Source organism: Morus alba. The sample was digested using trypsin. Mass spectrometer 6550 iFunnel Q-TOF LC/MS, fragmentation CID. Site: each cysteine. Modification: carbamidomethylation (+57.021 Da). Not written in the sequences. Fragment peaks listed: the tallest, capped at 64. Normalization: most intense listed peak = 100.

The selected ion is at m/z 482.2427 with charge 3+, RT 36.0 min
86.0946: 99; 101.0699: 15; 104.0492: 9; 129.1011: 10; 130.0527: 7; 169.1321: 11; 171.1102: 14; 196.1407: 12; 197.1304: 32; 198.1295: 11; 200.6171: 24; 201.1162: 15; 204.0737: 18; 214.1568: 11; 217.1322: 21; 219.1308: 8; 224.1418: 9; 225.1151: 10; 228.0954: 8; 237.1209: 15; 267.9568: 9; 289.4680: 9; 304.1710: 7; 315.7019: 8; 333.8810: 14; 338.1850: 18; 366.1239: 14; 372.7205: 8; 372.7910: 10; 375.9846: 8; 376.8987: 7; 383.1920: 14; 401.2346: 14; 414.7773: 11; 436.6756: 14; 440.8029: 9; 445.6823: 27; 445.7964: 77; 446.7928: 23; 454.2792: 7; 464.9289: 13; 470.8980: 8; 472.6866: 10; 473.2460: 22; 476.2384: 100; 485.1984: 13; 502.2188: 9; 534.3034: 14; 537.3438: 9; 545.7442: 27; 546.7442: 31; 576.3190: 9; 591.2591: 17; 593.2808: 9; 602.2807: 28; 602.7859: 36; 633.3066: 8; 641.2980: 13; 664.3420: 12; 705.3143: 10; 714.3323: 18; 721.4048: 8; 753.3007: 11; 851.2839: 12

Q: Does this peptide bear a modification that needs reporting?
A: No.

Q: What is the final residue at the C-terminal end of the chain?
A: Lysine (K).

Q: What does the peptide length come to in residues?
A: Number of residues: 13.

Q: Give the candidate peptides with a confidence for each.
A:
* QILSLHSGCNMGK - 0.95

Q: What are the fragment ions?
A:
225.1151 y4++
753.3007 y7
445.6823 y8++
502.2188 y9++
545.7442 y10++
602.2807 y11++
129.1011 y1-H2O
436.6756 y8-H2O++
593.2808 y11-H2O++
224.1418 b2-H2O
537.3438 b5-H2O
641.2980 b12-NH3++
101.0699 a1
214.1568 a2
476.2384 prec-H2O+++
86.0946 Imm-L/I
602.7859 y11++ isotope

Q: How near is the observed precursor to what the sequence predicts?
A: The theoretical value, m/z 482.2394, yields a relative error of +6.9 ppm.

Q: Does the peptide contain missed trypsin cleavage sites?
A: Zero.

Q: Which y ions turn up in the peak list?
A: y4, y7, y8, y9, y10 and y11.